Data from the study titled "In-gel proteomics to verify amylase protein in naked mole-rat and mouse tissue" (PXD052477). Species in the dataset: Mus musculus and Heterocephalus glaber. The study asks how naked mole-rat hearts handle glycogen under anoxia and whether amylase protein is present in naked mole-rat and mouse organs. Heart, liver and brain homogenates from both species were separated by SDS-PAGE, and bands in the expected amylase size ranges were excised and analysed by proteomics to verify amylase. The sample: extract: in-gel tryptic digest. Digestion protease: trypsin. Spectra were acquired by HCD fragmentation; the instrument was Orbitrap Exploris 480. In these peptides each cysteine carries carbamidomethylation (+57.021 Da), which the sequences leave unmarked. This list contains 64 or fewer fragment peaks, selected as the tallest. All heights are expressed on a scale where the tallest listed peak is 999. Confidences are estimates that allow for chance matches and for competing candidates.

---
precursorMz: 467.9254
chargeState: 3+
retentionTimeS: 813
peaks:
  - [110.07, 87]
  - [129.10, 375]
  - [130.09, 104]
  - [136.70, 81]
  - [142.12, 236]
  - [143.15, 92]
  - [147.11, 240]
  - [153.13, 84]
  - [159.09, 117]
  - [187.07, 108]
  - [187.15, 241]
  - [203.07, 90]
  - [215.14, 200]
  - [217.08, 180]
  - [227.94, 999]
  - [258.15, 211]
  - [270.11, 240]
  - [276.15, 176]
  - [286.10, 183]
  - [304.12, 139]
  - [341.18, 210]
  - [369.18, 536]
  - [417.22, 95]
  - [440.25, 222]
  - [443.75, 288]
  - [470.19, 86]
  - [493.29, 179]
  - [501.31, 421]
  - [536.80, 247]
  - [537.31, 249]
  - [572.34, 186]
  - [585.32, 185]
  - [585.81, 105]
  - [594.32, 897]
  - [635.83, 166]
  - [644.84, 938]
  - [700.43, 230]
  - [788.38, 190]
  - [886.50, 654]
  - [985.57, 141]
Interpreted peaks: 644.84 is y12^2, 594.32 is y11^2, 886.50 is y8, 501.31 is y4, 129.10 is y1-H2O, 443.75 is y8^2, 537.31 is y10^2 M+1, 536.80 is y10^2, 187.15 is a2, 147.11 is y1, 700.43 is y6, 258.15 is y2-H2O, 215.14 is b2, 572.34 is y5, 585.32 is y11-H2O^2, 286.10 is int TDS-H2O, 217.08 is int TD, 493.29 is y9^2, 276.15 is y2, 635.83 is y12-H2O^2, 985.57 is y9, 304.12 is int TDS, 187.07 is int GE, 585.81 is y11-NH3^2, 130.09 is y1-NH3, 203.07 is int DS
Interpretation: LTDSVGEKAPKEK (confidence 0.99)
Formula: C60H104N16O22
Mass error: +2.3 ppm
Matched intensity: 69%
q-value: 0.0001
From protein: UBX domain-containing protein 6 (UBXN6, A0A0P6JDP2)
Location: 23-35
Species: Heterocephalus glaber
Measured neutral mass: 1400.754 Da
Stretches of unproven order: G6-E7, P10-K11